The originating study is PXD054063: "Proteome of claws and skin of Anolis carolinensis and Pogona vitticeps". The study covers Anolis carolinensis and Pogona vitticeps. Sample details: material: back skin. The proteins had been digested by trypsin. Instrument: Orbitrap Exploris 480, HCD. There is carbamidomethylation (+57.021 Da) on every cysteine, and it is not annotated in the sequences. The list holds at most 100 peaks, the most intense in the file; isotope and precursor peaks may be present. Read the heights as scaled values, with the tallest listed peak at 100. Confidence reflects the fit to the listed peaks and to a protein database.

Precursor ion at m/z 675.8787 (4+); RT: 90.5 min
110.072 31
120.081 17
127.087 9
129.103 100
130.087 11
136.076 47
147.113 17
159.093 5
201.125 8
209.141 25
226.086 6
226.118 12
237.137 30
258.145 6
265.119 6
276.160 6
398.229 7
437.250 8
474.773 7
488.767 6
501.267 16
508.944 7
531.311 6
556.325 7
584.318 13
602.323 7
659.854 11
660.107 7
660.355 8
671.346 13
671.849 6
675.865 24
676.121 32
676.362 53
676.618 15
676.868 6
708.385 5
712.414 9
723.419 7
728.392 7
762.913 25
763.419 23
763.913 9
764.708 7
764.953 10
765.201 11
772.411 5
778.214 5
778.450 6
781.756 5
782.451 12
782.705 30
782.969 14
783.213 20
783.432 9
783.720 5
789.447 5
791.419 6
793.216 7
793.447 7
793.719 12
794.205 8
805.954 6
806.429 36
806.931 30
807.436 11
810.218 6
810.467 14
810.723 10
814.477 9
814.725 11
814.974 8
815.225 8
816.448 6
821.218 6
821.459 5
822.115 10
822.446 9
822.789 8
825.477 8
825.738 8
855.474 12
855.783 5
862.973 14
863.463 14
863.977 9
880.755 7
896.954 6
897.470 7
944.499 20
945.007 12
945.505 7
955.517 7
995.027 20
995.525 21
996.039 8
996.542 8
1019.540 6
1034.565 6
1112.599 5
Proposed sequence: HVSIFKTYISPWERALGLTPQEK (90%)
Mods: none
Chemical formula: C126H194N32O34
Calculated mass: 2699.4435 Da
Backbone bonds with an ion: 12 of 22
Stretches of unproven order: H1-V2, S3-I4, P11-L16, G17-L18, P20-E22
Fragment matches: 129.10 -> y1-18 | 136.08 -> Imm-Y | 806.43 -> y14^2 | 676.12 -> p^4 isotope | 110.07 -> Imm-H | 806.93 -> y14^2 isotope | 237.14 -> b2 | 762.91 -> y13^2 | 209.14 -> a2 | 675.87 -> p^4 | 763.42 -> y13^2 isotope | 995.53 -> y17^2 isotope | 995.03 -> y17^2 | 944.50 -> y16^2 | 120.08 -> Imm-F | 147.11 -> y1 | 501.27 -> y4 | 862.97 -> y15^2 | 584.32 -> b5 | 945.01 -> y16^2 isotope | 130.09 -> y1-17 | 807.44 -> y14^2 2nd isotope | 822.12 -> y21^3 | 712.41 -> b6 | 822.45 -> y21^3 isotope | 437.25 -> b4 | 556.33 -> a5 | 508.94 -> y13^3 | 398.23 -> b7-18^2 | 602.32 -> y5 | 945.51 -> y16^2 2nd isotope | 258.15 -> y2-18 | 488.77 -> b8^2 | 159.09 -> Imm-W | 772.41 -> y7